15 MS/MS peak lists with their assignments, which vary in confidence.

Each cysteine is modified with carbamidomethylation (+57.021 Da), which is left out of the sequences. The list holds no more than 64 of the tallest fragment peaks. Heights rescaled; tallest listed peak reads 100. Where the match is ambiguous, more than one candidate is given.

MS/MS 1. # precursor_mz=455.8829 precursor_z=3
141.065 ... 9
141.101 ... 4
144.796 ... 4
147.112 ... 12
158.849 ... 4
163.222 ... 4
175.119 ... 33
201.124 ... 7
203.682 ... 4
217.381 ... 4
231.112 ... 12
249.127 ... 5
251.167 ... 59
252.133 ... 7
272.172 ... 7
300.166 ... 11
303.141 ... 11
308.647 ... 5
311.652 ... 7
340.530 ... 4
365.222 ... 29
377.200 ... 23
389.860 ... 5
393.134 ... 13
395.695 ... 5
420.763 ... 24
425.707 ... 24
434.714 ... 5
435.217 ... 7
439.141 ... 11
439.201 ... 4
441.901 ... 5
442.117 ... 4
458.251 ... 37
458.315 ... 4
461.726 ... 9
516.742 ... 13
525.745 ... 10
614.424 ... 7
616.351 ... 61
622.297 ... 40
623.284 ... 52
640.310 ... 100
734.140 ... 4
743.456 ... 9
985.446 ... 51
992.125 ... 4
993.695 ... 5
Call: ASGYRSLDGM[+15.9949]HR [0.75]
Explained peaks: 141.065: b2-H2O, 175.119: y1, 303.141: b6-NH3(2+), 311.652: b6(2+), 425.707: b8(2+), 622.297: b6

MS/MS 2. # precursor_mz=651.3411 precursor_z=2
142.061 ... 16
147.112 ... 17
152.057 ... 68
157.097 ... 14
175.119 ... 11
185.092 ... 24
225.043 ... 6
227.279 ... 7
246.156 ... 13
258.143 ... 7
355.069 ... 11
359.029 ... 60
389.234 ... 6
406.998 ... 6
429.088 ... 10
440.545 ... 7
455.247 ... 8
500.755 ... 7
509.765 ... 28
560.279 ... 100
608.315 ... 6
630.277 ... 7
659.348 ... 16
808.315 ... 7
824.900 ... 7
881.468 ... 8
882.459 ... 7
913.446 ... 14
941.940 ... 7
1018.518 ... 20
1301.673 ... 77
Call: SPVHSLEYIEK [0.99]
Calculated monoisotopic mass: 1300.6663 Da
Protein: Uncharacterized protein F23B12.7 (F23B12.7, Q19753)
Explained peaks: 147.112: y1, 157.097: a2, 185.092: b2, 258.143: y2-H2O, 389.234: y3, 500.755: y8-H2O(2+), 509.765: y8(2+), 881.468: y7, 913.446: b8, 1018.518: y8, 1301.673: precursor

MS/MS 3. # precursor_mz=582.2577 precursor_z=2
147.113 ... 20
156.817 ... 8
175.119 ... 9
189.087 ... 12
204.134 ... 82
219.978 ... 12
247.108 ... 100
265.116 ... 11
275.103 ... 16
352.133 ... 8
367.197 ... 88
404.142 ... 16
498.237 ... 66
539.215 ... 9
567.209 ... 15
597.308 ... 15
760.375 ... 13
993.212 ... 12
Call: [-17.0265]-QYEYVMYGK [0.99]
Calculated monoisotopic mass: 1162.5005 Da
Protein: Probable DNA-directed RNA polymerases I, II, and III subunit RPABC3 (rpb-8, Q19826)
Explained peaks: 147.113: y1, 204.134: y2, 247.108: a2, 275.103: b2, 352.133: internal MYG, 367.197: y3, 404.142: b3, 498.237: y4, 539.215: a4, 567.209: b4, 597.308: y5, 760.375: y6

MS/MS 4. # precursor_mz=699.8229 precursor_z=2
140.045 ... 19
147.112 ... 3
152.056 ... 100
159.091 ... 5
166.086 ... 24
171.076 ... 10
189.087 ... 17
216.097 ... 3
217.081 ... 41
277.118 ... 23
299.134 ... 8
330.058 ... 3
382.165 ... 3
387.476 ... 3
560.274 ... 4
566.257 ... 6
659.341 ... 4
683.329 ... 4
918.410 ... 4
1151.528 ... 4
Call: STQPSTNTTVSEF [0.90]
Calculated monoisotopic mass: 1397.6311 Da
Protein: Calcium/calmodulin-dependent protein kinase type II (unc-43, O62305)
Explained peaks: 166.086: y1, 171.076: b2-H2O, 189.087: b2, 277.118: y2-H2O, 299.134: b3-H2O, 382.165: y3, 683.329: y6, 918.410: b9

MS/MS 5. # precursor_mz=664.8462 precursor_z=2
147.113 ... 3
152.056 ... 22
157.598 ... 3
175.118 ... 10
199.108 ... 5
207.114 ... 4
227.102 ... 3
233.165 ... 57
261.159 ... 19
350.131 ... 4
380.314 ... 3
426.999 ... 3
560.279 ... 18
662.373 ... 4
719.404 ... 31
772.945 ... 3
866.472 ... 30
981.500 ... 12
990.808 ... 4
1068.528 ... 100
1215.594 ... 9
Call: IFSDFGTISSVR [0.99]
Calculated monoisotopic mass: 1327.6772 Da
Protein: RRM domain-containing protein (rbm-34, Q95QL3)
Explained peaks: 175.118: y1, 233.165: a2, 261.159: b2, 350.131: internal FSD, 662.373: y6, 719.404: y7, 866.472: y8, 981.500: y9, 1068.528: y10, 1215.594: y11

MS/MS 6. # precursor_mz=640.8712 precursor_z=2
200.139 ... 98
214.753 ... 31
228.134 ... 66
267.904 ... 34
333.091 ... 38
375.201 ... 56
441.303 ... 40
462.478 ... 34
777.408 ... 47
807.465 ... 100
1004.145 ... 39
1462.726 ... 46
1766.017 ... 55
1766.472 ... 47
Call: NLFVISVYGIR [0.90]
Calculated monoisotopic mass: 1279.7289 Da
Protein: Large ribosomal subunit protein uL14 (rpl-23, P48158)
Explained peaks: 200.139: a2, 228.134: b2, 375.201: b3, 807.465: y7

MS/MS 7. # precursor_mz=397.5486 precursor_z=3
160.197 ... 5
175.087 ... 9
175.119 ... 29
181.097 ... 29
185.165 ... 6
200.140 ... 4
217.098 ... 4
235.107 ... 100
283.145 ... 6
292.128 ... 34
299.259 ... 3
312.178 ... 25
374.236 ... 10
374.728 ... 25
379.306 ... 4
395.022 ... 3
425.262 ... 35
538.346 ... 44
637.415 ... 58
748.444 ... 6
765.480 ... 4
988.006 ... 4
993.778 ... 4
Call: DFYQVLIHR [0.99]
Calculated monoisotopic mass: 1189.6244 Da
Protein: ApaG domain-containing protein (tag-307, Q95PW5)
Explained peaks: 175.119: y1, 235.107: a2, 292.128: internal YQ, 312.178: y2, 374.728: y6-NH3(2+), 425.262: y3, 538.346: y4, 637.415: y5, 748.444: y6-NH3, 765.480: y6

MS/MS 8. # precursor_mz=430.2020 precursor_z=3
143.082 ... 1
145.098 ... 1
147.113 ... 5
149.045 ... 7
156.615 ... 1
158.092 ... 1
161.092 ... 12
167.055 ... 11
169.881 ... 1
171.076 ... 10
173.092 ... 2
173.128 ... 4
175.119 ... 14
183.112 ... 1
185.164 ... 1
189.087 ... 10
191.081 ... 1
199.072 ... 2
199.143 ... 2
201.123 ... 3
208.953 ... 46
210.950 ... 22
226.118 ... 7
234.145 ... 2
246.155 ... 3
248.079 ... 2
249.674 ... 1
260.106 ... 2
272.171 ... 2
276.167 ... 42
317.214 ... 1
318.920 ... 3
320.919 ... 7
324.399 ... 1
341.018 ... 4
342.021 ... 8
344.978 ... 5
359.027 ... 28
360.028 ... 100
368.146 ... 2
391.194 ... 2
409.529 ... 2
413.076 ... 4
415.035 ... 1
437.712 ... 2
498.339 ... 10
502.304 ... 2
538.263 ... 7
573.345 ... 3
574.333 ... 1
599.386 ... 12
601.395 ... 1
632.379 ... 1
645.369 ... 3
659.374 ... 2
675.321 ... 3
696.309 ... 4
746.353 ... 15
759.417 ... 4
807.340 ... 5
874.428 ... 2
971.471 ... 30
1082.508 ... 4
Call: TSEPQAHFDTR [0.99]
Calculated monoisotopic mass: 1287.5844 Da
Protein: 26S proteasome non-ATPase regulatory subunit 3 (rpn-3, Q04908)
Explained peaks: 158.092: y1-NH3, 161.092: a2, 171.076: b2-H2O, 175.119: y1, 189.087: b2, 276.167: y2, 391.194: y3, 437.712: y7(2+), 538.263: y4, 675.321: y5, 696.309: internal PQAHFD, 746.353: y6, 971.471: y8, 1082.508: y9-H2O

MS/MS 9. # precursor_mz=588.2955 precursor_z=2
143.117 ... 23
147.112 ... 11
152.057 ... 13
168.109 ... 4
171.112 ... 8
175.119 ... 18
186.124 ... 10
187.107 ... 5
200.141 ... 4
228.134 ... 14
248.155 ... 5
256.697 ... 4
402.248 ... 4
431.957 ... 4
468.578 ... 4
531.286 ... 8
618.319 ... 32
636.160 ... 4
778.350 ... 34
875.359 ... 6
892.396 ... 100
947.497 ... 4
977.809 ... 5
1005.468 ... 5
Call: GLINCSENIR [0.99]
Calculated monoisotopic mass: 1174.5765 Da
Protein: Probable ATP-dependent RNA helicase DHX35 homolog (ddx-35, Q9BKQ8)
Explained peaks: 143.117: a2, 171.112: b2, 175.119: y1, 200.141: internal IN-CO, 228.134: internal IN, 402.248: y3, 531.286: y4, 618.319: y5, 778.350: y6, 875.359: y7-NH3, 892.396: y7, 1005.468: y8

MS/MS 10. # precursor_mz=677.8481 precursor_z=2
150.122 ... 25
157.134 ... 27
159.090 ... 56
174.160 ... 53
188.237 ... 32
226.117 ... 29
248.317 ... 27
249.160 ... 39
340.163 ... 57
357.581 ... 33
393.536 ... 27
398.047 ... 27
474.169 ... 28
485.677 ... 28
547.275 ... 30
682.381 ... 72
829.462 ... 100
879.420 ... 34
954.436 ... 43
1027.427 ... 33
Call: NPQWPPNFINK [0.60]
Explained peaks: 159.090: immonium W, 340.163: b3, 829.462: y7

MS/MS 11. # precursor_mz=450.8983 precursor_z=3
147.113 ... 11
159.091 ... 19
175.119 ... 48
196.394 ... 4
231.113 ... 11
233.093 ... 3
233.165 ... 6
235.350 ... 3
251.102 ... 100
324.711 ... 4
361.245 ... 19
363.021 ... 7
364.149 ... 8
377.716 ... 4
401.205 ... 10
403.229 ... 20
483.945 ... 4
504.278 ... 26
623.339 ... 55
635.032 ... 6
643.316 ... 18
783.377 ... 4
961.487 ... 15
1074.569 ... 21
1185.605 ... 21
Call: EFLRDWTVER [0.99]
Calculated monoisotopic mass: 1349.6728 Da
Protein: Translation initiation factor eIF2B subunit delta (eif-2bdelta, G5EFF9)
Explained peaks: 159.091: immonium W, 175.119: y1, 403.229: y3, 504.278: y4, 643.316: b5-H2O, 961.487: y7, 1074.569: y8

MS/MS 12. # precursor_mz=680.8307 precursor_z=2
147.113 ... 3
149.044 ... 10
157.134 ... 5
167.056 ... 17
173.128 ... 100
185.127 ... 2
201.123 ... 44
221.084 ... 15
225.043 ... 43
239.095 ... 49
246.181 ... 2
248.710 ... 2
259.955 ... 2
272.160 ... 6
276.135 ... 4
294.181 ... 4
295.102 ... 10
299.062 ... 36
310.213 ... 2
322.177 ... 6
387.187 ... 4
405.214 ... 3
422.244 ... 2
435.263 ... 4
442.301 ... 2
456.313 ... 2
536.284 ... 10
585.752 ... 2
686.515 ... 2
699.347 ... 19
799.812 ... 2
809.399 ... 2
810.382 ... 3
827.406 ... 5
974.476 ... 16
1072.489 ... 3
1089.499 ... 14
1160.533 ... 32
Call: SLADFQYNQFK [0.99]
Calculated monoisotopic mass: 1359.6459 Da
Protein: Isobutyryl-CoA dehydrogenase, mitochondrial (acdh-9, Q95YB2)
Explained peaks: 147.113: y1, 157.134: internal LA-CO, 173.128: a2, 185.127: internal LA, 201.123: b2, 272.160: b3, 276.135: internal FQ, 294.181: y2, 387.187: b4, 405.214: y3-NH3, 422.244: y3, 536.284: y4, 699.347: y5, 810.382: y6-NH3, 827.406: y6, 974.476: y7, 1089.499: y8, 1160.533: y9

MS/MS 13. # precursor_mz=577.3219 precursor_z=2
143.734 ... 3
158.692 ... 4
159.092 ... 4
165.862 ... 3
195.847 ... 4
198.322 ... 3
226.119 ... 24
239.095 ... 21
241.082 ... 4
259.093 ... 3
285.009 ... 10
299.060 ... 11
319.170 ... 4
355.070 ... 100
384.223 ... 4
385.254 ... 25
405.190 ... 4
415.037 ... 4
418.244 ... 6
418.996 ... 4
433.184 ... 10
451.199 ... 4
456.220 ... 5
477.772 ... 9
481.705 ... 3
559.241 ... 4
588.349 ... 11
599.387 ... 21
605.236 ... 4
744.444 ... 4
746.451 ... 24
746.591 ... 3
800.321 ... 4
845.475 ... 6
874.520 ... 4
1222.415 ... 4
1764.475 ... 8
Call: [-17.0265]-QAPQFTIPLR [0.90]
Calculated monoisotopic mass: 1152.6291 Da
Protein: Kettin homolog (ketn-1, V6CLP5)
Explained peaks: 385.254: y3, 477.772: y8-NH3(2+), 599.387: y5, 746.451: y6, 874.520: y7

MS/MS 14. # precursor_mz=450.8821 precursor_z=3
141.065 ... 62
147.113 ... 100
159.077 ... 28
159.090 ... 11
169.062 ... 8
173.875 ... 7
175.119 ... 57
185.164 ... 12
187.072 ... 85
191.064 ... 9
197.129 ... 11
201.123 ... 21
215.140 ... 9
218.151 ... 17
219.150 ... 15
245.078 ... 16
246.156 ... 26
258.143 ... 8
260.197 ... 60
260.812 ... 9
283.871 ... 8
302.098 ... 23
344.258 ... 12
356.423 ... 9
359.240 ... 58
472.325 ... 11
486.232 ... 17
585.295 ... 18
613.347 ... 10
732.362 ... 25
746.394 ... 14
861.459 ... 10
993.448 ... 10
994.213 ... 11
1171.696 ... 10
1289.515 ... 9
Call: ADEGVFFHTEAK [0.90]
Calculated monoisotopic mass: 1349.6252 Da
Protein: Structural maintenance of chromosomes protein 6 homolog smc-6 (smc-6, G5EG17)
Explained peaks: 147.113: y1, 159.077: a2, 169.062: b2-H2O, 187.072: b2, 201.123: y2-NH3, 218.151: y2, 302.098: internal DEG, 585.295: y5, 732.362: y6

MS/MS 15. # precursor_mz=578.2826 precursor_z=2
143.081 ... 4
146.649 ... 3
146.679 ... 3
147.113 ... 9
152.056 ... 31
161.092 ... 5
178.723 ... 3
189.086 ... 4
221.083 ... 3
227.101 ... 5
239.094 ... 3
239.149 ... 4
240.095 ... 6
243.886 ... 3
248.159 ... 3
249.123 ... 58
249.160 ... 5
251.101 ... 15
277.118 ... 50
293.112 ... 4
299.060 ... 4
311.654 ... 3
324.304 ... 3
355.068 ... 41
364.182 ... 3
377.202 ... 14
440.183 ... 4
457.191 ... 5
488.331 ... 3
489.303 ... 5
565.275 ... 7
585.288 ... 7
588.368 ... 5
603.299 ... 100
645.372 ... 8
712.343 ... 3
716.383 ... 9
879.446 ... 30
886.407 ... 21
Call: FEYLPETEK [0.99]
Calculated monoisotopic mass: 1154.5496 Da
Explained peaks: 147.113: y1, 227.101: internal PE, 249.123: a2, 277.118: b2, 293.112: internal EY, 377.202: y3, 440.183: b3, 457.191: internal PETE, 585.288: y5-H2O, 603.299: y5, 716.383: y6, 879.446: y7

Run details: The material is from Caenorhabditis elegans. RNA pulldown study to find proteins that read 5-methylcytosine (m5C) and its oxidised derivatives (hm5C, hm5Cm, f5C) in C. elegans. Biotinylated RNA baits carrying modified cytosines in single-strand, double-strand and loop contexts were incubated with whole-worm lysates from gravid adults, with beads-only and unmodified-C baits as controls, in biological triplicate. The enzyme used for digestion was trypsin. MS/MS acquired on Q Exactive. Where isotope peaks gave a fragment's charge, it was converted to its singly charged m/z.